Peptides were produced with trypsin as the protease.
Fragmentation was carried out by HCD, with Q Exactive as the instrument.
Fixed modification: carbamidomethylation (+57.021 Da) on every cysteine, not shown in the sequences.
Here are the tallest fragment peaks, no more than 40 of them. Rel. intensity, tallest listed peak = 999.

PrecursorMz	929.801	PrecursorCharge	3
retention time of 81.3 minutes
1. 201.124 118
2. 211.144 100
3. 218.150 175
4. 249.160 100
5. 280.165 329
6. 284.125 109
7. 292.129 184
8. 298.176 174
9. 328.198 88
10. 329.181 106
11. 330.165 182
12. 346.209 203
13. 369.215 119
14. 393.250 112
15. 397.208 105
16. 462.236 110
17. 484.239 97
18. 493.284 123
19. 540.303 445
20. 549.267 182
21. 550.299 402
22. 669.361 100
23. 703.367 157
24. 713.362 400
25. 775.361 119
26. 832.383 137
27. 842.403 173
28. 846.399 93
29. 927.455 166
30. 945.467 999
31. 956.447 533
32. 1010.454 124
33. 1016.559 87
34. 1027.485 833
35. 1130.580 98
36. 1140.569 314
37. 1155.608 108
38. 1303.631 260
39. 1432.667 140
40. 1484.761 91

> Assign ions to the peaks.
201.12 y2-NH3; 211.14 int. IP; 218.15 y2; 280.17 int. PIS-H2O; 284.13 int. PEG; 292.13 int. YQ; 298.18 int. PIS; 328.20 y3-H2O; 329.18 y3-NH3; 330.17 int. SLE; 346.21 y3; 397.21 int. PEGI; 462.24 b4; 540.30 int. PISLE; 549.27 b5; 550.30 y5; 703.37 int. PISLEY; 713.36 y6; 775.36 b7; 832.38 b8; 842.40 y7; 927.46 b9-H2O; 945.47 b9; 956.45 y8; 1010.45 y9-NH3; 1027.49 y9; 1140.57 y10; 1155.61 b11; 1303.63 y11; 1432.67 y12; 1484.76 b14

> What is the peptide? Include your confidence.
VAYQSPEGIPISLEYIANEYGFQAK
How sure: almost certain, 99%
Other contenders: none in contention

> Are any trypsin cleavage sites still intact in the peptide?
No site was missed.

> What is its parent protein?
Uncharacterized protein (PSYICH_LOCUS4081, A0A9P0G5H0), residues 64 to 88.